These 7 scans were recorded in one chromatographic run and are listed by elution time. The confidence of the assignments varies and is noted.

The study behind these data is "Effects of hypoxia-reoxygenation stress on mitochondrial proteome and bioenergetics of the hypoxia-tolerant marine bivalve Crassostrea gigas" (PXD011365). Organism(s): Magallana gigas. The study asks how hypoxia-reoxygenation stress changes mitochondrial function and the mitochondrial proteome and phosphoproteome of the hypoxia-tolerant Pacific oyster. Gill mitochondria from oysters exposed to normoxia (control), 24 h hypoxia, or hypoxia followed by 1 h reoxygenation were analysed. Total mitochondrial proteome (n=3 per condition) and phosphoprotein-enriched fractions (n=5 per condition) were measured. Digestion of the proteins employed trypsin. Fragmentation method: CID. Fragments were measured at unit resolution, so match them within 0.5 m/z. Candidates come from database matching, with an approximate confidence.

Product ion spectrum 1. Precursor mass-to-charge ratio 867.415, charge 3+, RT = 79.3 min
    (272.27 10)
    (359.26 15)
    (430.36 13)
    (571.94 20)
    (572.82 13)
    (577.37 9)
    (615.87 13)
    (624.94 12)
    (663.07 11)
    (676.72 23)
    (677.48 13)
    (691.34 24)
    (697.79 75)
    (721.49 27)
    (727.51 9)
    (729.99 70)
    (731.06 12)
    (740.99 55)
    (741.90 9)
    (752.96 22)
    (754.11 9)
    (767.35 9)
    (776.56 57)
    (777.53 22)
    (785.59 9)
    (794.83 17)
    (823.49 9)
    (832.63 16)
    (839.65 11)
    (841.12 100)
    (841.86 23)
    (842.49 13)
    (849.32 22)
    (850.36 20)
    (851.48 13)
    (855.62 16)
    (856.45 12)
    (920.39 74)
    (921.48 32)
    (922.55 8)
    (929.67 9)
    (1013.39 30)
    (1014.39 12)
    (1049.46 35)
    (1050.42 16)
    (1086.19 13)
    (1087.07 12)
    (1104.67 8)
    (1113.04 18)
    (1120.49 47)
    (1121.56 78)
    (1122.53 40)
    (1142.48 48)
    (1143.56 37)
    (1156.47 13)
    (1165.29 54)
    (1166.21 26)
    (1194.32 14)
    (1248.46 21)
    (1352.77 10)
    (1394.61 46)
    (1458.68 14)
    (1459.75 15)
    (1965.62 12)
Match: GRPVVGC[Propionamide]C[Carbamidomethyl]IEPIQAEGGDNFASPR - 65%
Peak labels:
    (272.27 10) y2+
    (359.26 15) y3+
    (430.36 13) y4+
    (571.94 20) b10++
    (572.82 13) n/a
    (577.37 9) y5+
    (615.87 13) y12-H2O++
    (624.94 12) y12++
    (663.07 11) n/a
    (676.72 23) b12++
    (677.48 13) n/a
    (691.34 24) y6+
    (697.79 75) n/a
    (721.49 27) n/a
    (727.51 9) n/a
    (729.99 70) y14++
    (731.06 12) n/a
    (740.99 55) b13++
    (741.90 9) n/a
    (752.96 22) n/a
    (754.11 9) n/a
    (767.35 9) b14-H2O++
    (776.56 57) b14++
    (777.53 22) n/a
    (785.59 9) n/a
    (794.83 17) y15++
    (823.49 9) n/a
    (832.63 16) n/a
    (839.65 11) n/a
    (841.12 100) b15++
    (841.86 23) y16-H2O++
    (842.49 13) n/a
    (849.32 22) n/a
    (850.36 20) n/a
    (851.48 13) n/a
    (855.62 16) n/a
    (856.45 12) n/a
    (920.39 74) y9+
    (921.48 32) y9+ M+1
    (922.55 8) n/a
    (929.67 9) n/a
    (1013.39 30) b9+
    (1014.39 12) b9+ M+1
    (1049.46 35) y10+
    (1050.42 16) y10+ M+1
    (1086.19 13) b20++
    (1087.07 12) n/a
    (1104.67 8) n/a
    (1113.04 18) n/a
    (1120.49 47) y11+
    (1121.56 78) b21++
    (1122.53 40) n/a
    (1142.48 48) b10+
    (1143.56 37) b10+ M+1
    (1156.47 13) b22-NH3++ or b22-H2O++
    (1165.29 54) b22++
    (1166.21 26) n/a
    (1194.32 14) y22++
    (1248.46 21) y12+
    (1352.77 10) b12+
    (1394.61 46) n/a
    (1458.68 14) y14+
    (1459.75 15) y14+ M+1
    (1965.62 12) n/a

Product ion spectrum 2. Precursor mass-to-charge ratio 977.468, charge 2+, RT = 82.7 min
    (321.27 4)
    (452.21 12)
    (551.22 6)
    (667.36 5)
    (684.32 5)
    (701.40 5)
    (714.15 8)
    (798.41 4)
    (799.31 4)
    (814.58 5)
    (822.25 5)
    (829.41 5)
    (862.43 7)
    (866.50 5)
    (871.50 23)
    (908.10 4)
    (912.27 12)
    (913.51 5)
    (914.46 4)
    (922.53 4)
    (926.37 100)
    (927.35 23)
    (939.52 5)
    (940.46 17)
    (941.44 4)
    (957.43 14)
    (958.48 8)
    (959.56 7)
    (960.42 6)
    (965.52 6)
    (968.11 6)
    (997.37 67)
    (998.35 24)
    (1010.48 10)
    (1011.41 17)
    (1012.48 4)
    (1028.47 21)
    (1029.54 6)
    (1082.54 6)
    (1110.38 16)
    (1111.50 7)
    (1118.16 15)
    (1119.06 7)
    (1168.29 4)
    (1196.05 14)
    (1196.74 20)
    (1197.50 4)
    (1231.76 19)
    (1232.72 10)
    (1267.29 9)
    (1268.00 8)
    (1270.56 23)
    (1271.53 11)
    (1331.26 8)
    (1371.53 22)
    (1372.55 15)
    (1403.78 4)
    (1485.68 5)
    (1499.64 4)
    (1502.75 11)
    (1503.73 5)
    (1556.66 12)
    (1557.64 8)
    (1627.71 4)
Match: LVNAGQTC[Carbamidomethyl]IAPDYVMC[Propionamide]K - 75%
Peak labels:
    (321.27 4) y2+
    (452.21 12) y3+
    (551.22 6) y4+
    (667.36 5) b7-NH3+
    (684.32 5) b7+
    (701.40 5) n/a
    (714.15 8) y5+
    (798.41 4) n/a
    (799.31 4) n/a
    (814.58 5) n/a
    (822.25 5) n/a
    (829.41 5) y6+
    (862.43 7) n/a
    (866.50 5) n/a
    (871.50 23) y15++
    (908.10 4) n/a
    (912.27 12) n/a
    (913.51 5) n/a
    (914.46 4) n/a
    (922.53 4) n/a
    (926.37 100) y7+
    (927.35 23) y7+ M+1
    (939.52 5) b9-H2O+
    (940.46 17) b9-NH3+
    (941.44 4) b9-NH3+ M+1
    (957.43 14) b9+
    (958.48 8) b9+ M+1
    (959.56 7) n/a
    (960.42 6) n/a
    (965.52 6) n/a
    (968.11 6) n/a
    (997.37 67) y8+
    (998.35 24) y8+ M+1
    (1010.48 10) b10-H2O+
    (1011.41 17) b10-NH3+
    (1012.48 4) b10-NH3+ M+1
    (1028.47 21) b10+
    (1029.54 6) b10+ M+1
    (1082.54 6) n/a
    (1110.38 16) y9+
    (1111.50 7) y9+ M+1
    (1118.16 15) n/a
    (1119.06 7) n/a
    (1168.29 4) n/a
    (1196.05 14) n/a
    (1196.74 20) n/a
    (1197.50 4) n/a
    (1231.76 19) n/a
    (1232.72 10) n/a
    (1267.29 9) n/a
    (1268.00 8) n/a
    (1270.56 23) y10+
    (1271.53 11) y10+ M+1
    (1331.26 8) n/a
    (1371.53 22) y11+
    (1372.55 15) y11+ M+1
    (1403.78 4) n/a
    (1485.68 5) b14-NH3+
    (1499.64 4) y12+
    (1502.75 11) b14+
    (1503.73 5) b14+ M+1
    (1556.66 12) y13+
    (1557.64 8) y13+ M+1
    (1627.71 4) y14+

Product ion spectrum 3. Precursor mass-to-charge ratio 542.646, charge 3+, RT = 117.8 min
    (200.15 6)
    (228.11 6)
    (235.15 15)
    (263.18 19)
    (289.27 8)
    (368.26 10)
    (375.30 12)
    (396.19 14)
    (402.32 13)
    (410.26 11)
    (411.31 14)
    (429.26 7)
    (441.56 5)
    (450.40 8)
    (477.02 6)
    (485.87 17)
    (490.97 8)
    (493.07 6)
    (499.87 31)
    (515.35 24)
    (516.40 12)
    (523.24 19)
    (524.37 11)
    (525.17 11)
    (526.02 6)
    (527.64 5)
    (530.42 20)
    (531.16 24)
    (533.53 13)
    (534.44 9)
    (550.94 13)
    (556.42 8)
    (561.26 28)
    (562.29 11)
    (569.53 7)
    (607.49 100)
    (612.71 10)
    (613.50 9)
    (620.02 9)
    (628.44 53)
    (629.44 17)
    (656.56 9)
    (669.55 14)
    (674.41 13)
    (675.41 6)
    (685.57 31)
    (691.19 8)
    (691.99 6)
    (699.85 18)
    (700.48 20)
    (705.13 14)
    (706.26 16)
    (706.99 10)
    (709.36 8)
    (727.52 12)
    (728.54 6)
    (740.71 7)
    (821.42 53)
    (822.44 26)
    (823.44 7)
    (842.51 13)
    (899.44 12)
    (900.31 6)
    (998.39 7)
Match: [Carbamidomethyl]-GLSNINQDVLLLAAK - 65%
Peak labels:
    (200.15 6) n/a
    (228.11 6) b2+
    (235.15 15) n/a
    (263.18 19) n/a
    (289.27 8) y3+
    (368.26 10) n/a
    (375.30 12) n/a
    (396.19 14) n/a
    (402.32 13) y4+
    (410.26 11) n/a
    (411.31 14) n/a
    (429.26 7) b4+
    (441.56 5) n/a
    (450.40 8) b8++
    (477.02 6) n/a
    (485.87 17) y9++
    (490.97 8) b9-H2O++
    (493.07 6) n/a
    (499.87 31) b9++
    (515.35 24) y5+
    (516.40 12) n/a
    (523.24 19) n/a
    (524.37 11) n/a
    (525.17 11) n/a
    (526.02 6) n/a
    (527.64 5) n/a
    (530.42 20) n/a
    (531.16 24) n/a
    (533.53 13) n/a
    (534.44 9) n/a
    (550.94 13) n/a
    (556.42 8) b10++
    (561.26 28) n/a
    (562.29 11) n/a
    (569.53 7) n/a
    (607.49 100) n/a
    (612.71 10) b11++
    (613.50 9) n/a
    (620.02 9) n/a
    (628.44 53) y6+
    (629.44 17) y6+ M+1
    (656.56 9) y12++
    (669.55 14) b12++
    (674.41 13) n/a
    (675.41 6) n/a
    (685.57 31) n/a
    (691.19 8) n/a
    (691.99 6) n/a
    (699.85 18) y13++
    (700.48 20) n/a
    (705.13 14) b13++
    (706.26 16) n/a
    (706.99 10) n/a
    (709.36 8) n/a
    (727.52 12) y7+
    (728.54 6) y7+ M+1
    (740.71 7) b14++
    (821.42 53) n/a
    (822.44 26) n/a
    (823.44 7) n/a
    (842.51 13) y8+
    (899.44 12) b8+
    (900.31 6) b8+ M+1
    (998.39 7) b9+

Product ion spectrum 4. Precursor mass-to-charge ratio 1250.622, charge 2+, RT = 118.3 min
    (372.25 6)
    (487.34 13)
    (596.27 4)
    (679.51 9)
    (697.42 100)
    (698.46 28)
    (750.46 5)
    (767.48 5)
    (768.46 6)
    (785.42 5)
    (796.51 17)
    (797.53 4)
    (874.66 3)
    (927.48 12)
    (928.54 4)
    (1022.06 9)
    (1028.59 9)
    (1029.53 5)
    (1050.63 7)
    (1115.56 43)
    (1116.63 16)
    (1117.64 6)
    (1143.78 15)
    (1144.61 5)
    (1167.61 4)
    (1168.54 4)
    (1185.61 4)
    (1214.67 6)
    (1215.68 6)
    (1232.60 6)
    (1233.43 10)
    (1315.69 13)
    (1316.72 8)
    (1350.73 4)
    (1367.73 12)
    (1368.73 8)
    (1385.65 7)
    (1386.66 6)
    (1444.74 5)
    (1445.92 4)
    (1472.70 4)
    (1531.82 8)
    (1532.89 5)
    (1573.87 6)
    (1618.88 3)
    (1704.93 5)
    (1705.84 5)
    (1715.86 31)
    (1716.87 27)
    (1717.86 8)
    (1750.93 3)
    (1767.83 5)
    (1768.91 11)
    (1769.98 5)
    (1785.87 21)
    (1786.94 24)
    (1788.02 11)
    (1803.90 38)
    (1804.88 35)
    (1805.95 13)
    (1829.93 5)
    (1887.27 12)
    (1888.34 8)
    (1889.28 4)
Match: LTWGGVGNPSSETVSTMVPLN[Deamidated]GAPK - 95%
Modifications: deamidation on N21 | Cleavages seen: 15 of 24
Peak labels:
    (372.25 6) y4+
    (487.34 13) y5+ or a5+
    (596.27 4) b6-H2O+
    (679.51 9) y7-H2O+
    (697.42 100) y7+
    (698.46 28) y7+ M+1
    (750.46 5) n/a
    (767.48 5) b8-H2O+
    (768.46 6) b8-NH3+
    (785.42 5) b8+
    (796.51 17) y8+
    (797.53 4) y8+ M+1
    (874.66 3) n/a
    (927.48 12) y9+
    (928.54 4) y9+ M+1
    (1022.06 9) y21++
    (1028.59 9) y10+
    (1029.53 5) y10+ M+1
    (1050.63 7) y22++
    (1115.56 43) y11+
    (1116.63 16) y11+ M+1
    (1117.64 6) n/a
    (1143.78 15) y23++
    (1144.61 5) n/a
    (1167.61 4) b12-H2O+
    (1168.54 4) n/a
    (1185.61 4) b12+
    (1214.67 6) y12+
    (1215.68 6) n/a
    (1232.60 6) n/a
    (1233.43 10) n/a
    (1315.69 13) y13+
    (1316.72 8) y13+ M+1
    (1350.73 4) n/a
    (1367.73 12) b14-H2O+
    (1368.73 8) n/a
    (1385.65 7) b14+
    (1386.66 6) b14+ M+1
    (1444.74 5) n/a
    (1445.92 4) n/a
    (1472.70 4) b15+
    (1531.82 8) y15+
    (1532.89 5) y15+ M+1
    (1573.87 6) b16+
    (1618.88 3) y16+
    (1704.93 5) b17+
    (1705.84 5) b17+ M+1
    (1715.86 31) y17+
    (1716.87 27) y17+ M+1
    (1717.86 8) n/a
    (1750.93 3) n/a
    (1767.83 5) n/a
    (1768.91 11) n/a
    (1769.98 5) n/a
    (1785.87 21) b18-H2O+
    (1786.94 24) b18-H2O+ M+1
    (1788.02 11) n/a
    (1803.90 38) b18+
    (1804.88 35) b18+ M+1
    (1805.95 13) n/a
    (1829.93 5) y18+
    (1887.27 12) n/a
    (1888.34 8) n/a
    (1889.28 4) n/a

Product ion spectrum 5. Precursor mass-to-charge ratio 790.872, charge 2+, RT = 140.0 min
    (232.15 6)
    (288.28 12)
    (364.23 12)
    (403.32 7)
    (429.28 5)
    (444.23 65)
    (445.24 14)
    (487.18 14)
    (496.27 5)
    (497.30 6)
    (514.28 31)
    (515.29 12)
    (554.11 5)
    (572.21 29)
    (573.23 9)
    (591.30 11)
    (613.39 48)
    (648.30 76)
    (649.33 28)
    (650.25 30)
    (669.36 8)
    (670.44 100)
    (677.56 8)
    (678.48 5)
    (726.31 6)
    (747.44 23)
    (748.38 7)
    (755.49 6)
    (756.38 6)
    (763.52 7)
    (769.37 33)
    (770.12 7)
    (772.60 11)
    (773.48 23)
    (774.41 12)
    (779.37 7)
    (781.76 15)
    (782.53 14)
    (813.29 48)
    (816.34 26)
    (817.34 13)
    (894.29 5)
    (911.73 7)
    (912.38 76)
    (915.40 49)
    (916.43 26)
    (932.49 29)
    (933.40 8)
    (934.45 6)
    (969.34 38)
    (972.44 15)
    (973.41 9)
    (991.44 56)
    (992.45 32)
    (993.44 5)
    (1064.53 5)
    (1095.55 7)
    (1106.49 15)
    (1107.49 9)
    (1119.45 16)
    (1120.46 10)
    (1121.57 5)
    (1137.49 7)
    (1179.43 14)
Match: EPTFDPFVGFPN[Deamidated]GR - 95%
Modifications: deamidation on N12 | Cleavages seen: 8 of 13
Peak labels:
    (232.15 6) y2+
    (288.28 12) n/a
    (364.23 12) n/a
    (403.32 7) n/a
    (429.28 5) n/a
    (444.23 65) y4+
    (445.24 14) y4+ M+1
    (487.18 14) n/a
    (496.27 5) y9++
    (497.30 6) n/a
    (514.28 31) n/a
    (515.29 12) n/a
    (554.11 5) n/a
    (572.21 29) b5-H2O+
    (573.23 9) n/a
    (591.30 11) y5+
    (613.39 48) n/a
    (648.30 76) y6+
    (649.33 28) y6+ M+1
    (650.25 30) n/a
    (669.36 8) b6-H2O+
    (670.44 100) n/a
    (677.56 8) n/a
    (678.48 5) n/a
    (726.31 6) y13++
    (747.44 23) y7+
    (748.38 7) y7+ M+1
    (755.49 6) n/a
    (756.38 6) n/a
    (763.52 7) n/a
    (769.37 33) n/a
    (770.12 7) n/a
    (772.60 11) n/a
    (773.48 23) n/a
    (774.41 12) n/a
    (779.37 7) n/a
    (781.76 15) precursor-H2O++
    (782.53 14) n/a
    (813.29 48) n/a
    (816.34 26) b7-H2O+
    (817.34 13) b7-H2O+ M+1
    (894.29 5) n/a
    (911.73 7) n/a
    (912.38 76) n/a
    (915.40 49) b8-H2O+
    (916.43 26) b8-H2O+ M+1
    (932.49 29) n/a
    (933.40 8) n/a
    (934.45 6) n/a
    (969.34 38) n/a
    (972.44 15) b9-H2O+
    (973.41 9) b9-H2O+ M+1
    (991.44 56) y9+
    (992.45 32) y9+ M+1
    (993.44 5) n/a
    (1064.53 5) n/a
    (1095.55 7) n/a
    (1106.49 15) y10+
    (1107.49 9) y10+ M+1
    (1119.45 16) b10-H2O+
    (1120.46 10) b10-H2O+ M+1
    (1121.57 5) n/a
    (1137.49 7) b10+
    (1179.43 14) n/a

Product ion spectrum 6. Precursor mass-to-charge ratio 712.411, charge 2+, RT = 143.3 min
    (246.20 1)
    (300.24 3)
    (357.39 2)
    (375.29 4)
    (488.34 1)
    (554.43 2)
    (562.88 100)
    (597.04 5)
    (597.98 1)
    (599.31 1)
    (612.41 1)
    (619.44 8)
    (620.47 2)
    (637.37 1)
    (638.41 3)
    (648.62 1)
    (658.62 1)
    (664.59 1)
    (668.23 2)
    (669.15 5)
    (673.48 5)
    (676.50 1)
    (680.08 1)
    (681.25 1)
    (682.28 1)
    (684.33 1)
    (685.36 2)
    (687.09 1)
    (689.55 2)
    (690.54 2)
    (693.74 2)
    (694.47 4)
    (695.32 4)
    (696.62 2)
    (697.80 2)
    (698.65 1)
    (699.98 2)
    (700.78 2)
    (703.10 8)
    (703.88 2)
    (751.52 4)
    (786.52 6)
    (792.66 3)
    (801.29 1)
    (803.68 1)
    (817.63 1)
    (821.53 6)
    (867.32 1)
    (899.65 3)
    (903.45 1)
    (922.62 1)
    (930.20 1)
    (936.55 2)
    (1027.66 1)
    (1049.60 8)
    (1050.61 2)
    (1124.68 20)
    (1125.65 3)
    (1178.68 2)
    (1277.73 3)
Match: DALPQILNALEVK - 99%
Modifications: none | Cleavages seen: 7 of 12
Peak labels:
    (246.20 1) n/a
    (300.24 3) b3+
    (357.39 2) n/a
    (375.29 4) y3+
    (488.34 1) n/a
    (554.43 2) n/a
    (562.88 100) y10++
    (597.04 5) n/a
    (597.98 1) n/a
    (599.31 1) n/a
    (612.41 1) n/a
    (619.44 8) y11++
    (620.47 2) n/a
    (637.37 1) n/a
    (638.41 3) b6+
    (648.62 1) n/a
    (658.62 1) n/a
    (664.59 1) n/a
    (668.23 2) n/a
    (669.15 5) n/a
    (673.48 5) y6+
    (676.50 1) n/a
    (680.08 1) n/a
    (681.25 1) n/a
    (682.28 1) n/a
    (684.33 1) n/a
    (685.36 2) n/a
    (687.09 1) n/a
    (689.55 2) n/a
    (690.54 2) n/a
    (693.74 2) n/a
    (694.47 4) n/a
    (695.32 4) n/a
    (696.62 2) n/a
    (697.80 2) n/a
    (698.65 1) n/a
    (699.98 2) n/a
    (700.78 2) n/a
    (703.10 8) n/a
    (703.88 2) n/a
    (751.52 4) b7+
    (786.52 6) y7+
    (792.66 3) n/a
    (801.29 1) n/a
    (803.68 1) n/a
    (817.63 1) n/a
    (821.53 6) n/a
    (867.32 1) n/a
    (899.65 3) y8+
    (903.45 1) n/a
    (922.62 1) n/a
    (930.20 1) n/a
    (936.55 2) n/a
    (1027.66 1) n/a
    (1049.60 8) b10+
    (1050.61 2) b10+ M+1
    (1124.68 20) y10+
    (1125.65 3) y10+ M+1
    (1178.68 2) n/a
    (1277.73 3) b12+

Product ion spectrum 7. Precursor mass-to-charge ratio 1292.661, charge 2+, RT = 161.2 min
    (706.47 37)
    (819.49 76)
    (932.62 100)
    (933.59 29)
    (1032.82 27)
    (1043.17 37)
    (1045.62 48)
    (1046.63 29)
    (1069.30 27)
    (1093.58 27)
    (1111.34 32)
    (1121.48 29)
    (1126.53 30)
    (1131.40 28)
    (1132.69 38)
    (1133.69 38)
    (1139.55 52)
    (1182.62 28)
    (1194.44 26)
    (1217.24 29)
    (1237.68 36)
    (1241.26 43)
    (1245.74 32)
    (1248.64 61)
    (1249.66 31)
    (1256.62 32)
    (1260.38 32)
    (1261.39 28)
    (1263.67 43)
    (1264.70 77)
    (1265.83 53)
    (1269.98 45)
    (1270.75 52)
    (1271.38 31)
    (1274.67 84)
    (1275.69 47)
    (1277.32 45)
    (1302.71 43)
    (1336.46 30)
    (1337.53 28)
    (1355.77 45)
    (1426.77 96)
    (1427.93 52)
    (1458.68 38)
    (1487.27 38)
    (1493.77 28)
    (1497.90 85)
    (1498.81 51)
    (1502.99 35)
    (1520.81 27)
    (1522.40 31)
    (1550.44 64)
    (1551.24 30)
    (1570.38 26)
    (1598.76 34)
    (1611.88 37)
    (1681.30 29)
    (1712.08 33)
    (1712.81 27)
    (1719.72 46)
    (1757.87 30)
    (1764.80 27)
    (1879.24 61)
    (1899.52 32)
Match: TVDWALGETIAYMSLLIDGYPVR isolated at M+1 - 90%
Modifications: none | Cleavages seen: 9 of 22
Peak labels:
    (706.47 37) y6+
    (819.49 76) y7+
    (932.62 100) y8+
    (933.59 29) y8+ M+1
    (1032.82 27) y19-H2O++
    (1043.17 37) n/a
    (1045.62 48) y9+
    (1046.63 29) y9+ M+1
    (1069.30 27) n/a
    (1093.58 27) n/a
    (1111.34 32) n/a
    (1121.48 29) n/a
    (1126.53 30) n/a
    (1131.40 28) n/a
    (1132.69 38) y10+
    (1133.69 38) n/a
    (1139.55 52) n/a
    (1182.62 28) n/a
    (1194.44 26) n/a
    (1217.24 29) n/a
    (1237.68 36) n/a
    (1241.26 43) n/a
    (1245.74 32) n/a
    (1248.64 61) n/a
    (1249.66 31) n/a
    (1256.62 32) n/a
    (1260.38 32) n/a
    (1261.39 28) n/a
    (1263.67 43) y11+
    (1264.70 77) n/a
    (1265.83 53) n/a
    (1269.98 45) n/a
    (1270.75 52) n/a
    (1271.38 31) n/a
    (1274.67 84) n/a
    (1275.69 47) n/a
    (1277.32 45) n/a
    (1302.71 43) b12-H2O+
    (1336.46 30) n/a
    (1337.53 28) n/a
    (1355.77 45) n/a
    (1426.77 96) y12+
    (1427.93 52) y12+ M+1
    (1458.68 38) n/a
    (1487.27 38) n/a
    (1493.77 28) n/a
    (1497.90 85) y13+
    (1498.81 51) y13+ M+1
    (1502.99 35) n/a
    (1520.81 27) b14-H2O+
    (1522.40 31) n/a
    (1550.44 64) n/a
    (1551.24 30) n/a
    (1570.38 26) n/a
    (1598.76 34) n/a
    (1611.88 37) n/a
    (1681.30 29) n/a
    (1712.08 33) y15+
    (1712.81 27) n/a
    (1719.72 46) n/a
    (1757.87 30) n/a
    (1764.80 27) b16+
    (1879.24 61) n/a
    (1899.52 32) n/a